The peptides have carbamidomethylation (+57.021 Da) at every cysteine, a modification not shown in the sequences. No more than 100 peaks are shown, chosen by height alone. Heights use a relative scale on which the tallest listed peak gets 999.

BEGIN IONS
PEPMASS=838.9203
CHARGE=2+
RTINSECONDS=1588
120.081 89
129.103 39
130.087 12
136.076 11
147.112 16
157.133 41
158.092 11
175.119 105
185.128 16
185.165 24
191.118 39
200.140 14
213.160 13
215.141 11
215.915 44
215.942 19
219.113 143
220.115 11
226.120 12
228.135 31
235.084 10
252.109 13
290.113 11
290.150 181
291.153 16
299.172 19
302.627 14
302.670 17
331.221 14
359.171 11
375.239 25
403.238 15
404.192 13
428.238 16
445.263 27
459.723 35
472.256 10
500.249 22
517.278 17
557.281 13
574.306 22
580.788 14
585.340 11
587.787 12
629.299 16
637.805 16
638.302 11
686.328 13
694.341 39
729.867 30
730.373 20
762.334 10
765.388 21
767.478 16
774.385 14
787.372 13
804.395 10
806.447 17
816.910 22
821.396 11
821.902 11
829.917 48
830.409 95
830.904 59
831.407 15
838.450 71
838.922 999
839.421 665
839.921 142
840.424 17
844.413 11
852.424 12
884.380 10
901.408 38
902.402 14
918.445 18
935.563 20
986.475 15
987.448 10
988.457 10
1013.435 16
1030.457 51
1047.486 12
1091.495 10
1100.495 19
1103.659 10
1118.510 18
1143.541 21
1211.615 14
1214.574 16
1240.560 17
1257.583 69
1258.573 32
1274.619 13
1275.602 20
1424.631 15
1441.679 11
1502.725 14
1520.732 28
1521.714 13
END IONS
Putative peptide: FAAINLENTEENRR 0.99
Mass error: -1.0 ppm
Share of listed intensity explained: 81%
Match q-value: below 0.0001
Measured neutral mass: 1675.826 Da
Explained peaks: 175.119 is y1 | 331.221 is y2 | 445.263 is y3 | 574.306 is y4 | 804.395 is y6 | 918.445 is y7 | 459.723 is y7^2 | 1047.486 is y8 | 580.788 is y9^2 | 1274.619 is y10 | 637.805 is y10^2 | 694.341 is y11^2 | 729.867 is y12^2 | 765.388 is y13^2 | 219.113 is b2 | 290.150 is b3 | 403.238 is b4 | 517.278 is b5 | 1502.725 is b13 | 158.092 is y1-17 | 428.238 is y3-17 | 557.281 is y4-17 | 686.328 is y5-17 | 787.372 is y6-17 | 901.408 is y7-17 | 1030.457 is y8-17 | 1143.541 is y9-17 | 1257.583 is y10-17 | 629.299 is y10-17^2 | 500.249 is b5-17 | 1214.574 is b11-18 | 191.118 is a2 | 375.239 is a4 | 829.917 is p-18^2 | 830.409 is p-17^2 | 838.922 is p^2 | 157.133 is internal AI-28 | 185.128 is internal AI | 200.140 is internal IN-28 | 228.135 is internal IN | 299.172 is internal AIN | 120.081 is F immonium | 220.115 is b2+i | 291.153 is b3+i | 638.302 is y10^2+i | 730.373 is y12^2+i | 830.904 is p-17^2+i | 831.407 is p-17^2+2i | 839.421 is p^2+i | 839.921 is p^2+2i | 840.424 is p^2+3i

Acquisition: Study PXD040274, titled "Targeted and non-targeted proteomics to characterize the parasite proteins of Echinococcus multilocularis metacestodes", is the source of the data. Material from Echinococcus multilocularis was analysed. Conditions of this sample: material: metacestode vesicle tissue; method: nanoLC C18, Q Exactive, data-dependent label-free. The protease here was trypsin. The experiment used HCD for fragmentation.